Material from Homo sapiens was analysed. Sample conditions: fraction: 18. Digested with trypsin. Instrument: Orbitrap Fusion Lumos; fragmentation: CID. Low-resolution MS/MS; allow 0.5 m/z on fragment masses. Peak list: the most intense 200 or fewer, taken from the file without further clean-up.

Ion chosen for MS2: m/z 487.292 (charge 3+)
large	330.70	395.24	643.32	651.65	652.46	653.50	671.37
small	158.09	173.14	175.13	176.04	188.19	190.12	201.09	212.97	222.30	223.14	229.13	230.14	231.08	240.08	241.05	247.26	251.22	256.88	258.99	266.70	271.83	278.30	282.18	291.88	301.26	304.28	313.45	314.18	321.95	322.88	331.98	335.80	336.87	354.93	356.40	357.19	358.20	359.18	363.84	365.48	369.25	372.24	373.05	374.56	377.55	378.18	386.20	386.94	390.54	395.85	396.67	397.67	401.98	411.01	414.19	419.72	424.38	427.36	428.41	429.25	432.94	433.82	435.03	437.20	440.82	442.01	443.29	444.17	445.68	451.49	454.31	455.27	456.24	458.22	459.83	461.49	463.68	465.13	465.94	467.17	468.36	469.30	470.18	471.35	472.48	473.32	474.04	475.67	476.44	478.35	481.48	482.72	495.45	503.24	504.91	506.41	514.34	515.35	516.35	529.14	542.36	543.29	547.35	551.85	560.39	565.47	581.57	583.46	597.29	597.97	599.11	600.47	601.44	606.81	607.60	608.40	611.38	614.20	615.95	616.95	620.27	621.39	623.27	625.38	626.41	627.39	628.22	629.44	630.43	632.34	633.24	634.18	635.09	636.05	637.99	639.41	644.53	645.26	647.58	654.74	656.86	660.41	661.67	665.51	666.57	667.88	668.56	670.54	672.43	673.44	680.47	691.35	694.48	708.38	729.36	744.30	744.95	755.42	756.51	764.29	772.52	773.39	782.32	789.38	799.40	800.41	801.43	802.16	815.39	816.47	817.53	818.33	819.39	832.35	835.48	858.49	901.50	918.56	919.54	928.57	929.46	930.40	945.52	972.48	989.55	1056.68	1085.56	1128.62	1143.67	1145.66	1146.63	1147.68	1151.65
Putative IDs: {"(+229.16)-QLAEEQK(+229.16)R": 0.99}
Formula: C57[13C]8H112N16[15N]2O19; Backbone bonds with an ion: 7 of 7; Species: Homo sapiens; Precursor neutral mass: 1458.854 Da; Order not fixed by the main ion series: none
Fragment annotation:
y1 175.13
y4^2 395.24
y5^2 459.83
y6^2 495.45
y7^2 551.85
b1 358.20
b2 471.35
b3 542.36
b4 671.37
b5 800.41
b6 928.57
b7^2 643.32
y2-17 515.35
y4-18^2 386.20
a2 443.29
y6^3 or y3^2 330.70
p-18^3 481.48
b1 iso1 359.18
y2-17 iso1 516.35
b3 iso1 543.29
b4 iso1 672.43
b5 iso1 801.43
b6 iso1 929.46